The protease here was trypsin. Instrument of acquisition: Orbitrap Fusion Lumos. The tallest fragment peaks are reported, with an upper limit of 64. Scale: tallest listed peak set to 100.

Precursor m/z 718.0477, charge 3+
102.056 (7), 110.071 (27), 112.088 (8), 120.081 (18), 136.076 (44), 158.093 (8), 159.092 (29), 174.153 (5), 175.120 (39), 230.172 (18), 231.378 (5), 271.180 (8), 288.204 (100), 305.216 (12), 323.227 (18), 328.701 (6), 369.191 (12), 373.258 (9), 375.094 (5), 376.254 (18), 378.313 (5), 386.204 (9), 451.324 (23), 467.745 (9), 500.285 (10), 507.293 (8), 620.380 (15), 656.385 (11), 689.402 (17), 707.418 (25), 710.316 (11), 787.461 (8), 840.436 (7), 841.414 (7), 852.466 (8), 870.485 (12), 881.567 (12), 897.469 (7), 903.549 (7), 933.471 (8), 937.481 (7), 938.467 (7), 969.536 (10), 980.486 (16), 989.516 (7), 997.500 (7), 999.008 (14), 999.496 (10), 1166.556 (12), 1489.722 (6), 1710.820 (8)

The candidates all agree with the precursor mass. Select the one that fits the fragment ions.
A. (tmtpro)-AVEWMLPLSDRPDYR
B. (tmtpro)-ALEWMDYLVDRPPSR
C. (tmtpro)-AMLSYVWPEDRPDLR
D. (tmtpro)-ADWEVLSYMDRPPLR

Best fit: C
Series b and y, matched ions: 3 for A, 4 for B, 14 for C and 4 for D.

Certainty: near certain, 99%
Peaks accounted for: imm. E 102.056, imm. R-NH3 112.088, imm. Y 136.076, y1-NH3 158.093, imm. W 159.092, y1 175.120, y2-NH3 271.180, y2 288.204, whole tag 305.216, y5^2+ 328.701, int. DRP 369.191, b1 376.254, y6^2+ 386.204, y4 500.285, b2 507.293, b3 620.380, y5 656.385, b4-H2O 689.402, b4 707.418, int. PEDRPD 710.316, b5-H2O 852.466, b5 870.485, b6 969.536, y8-NH3 980.486, b14^2+ 989.516, y8 997.500, y9-NH3 1166.556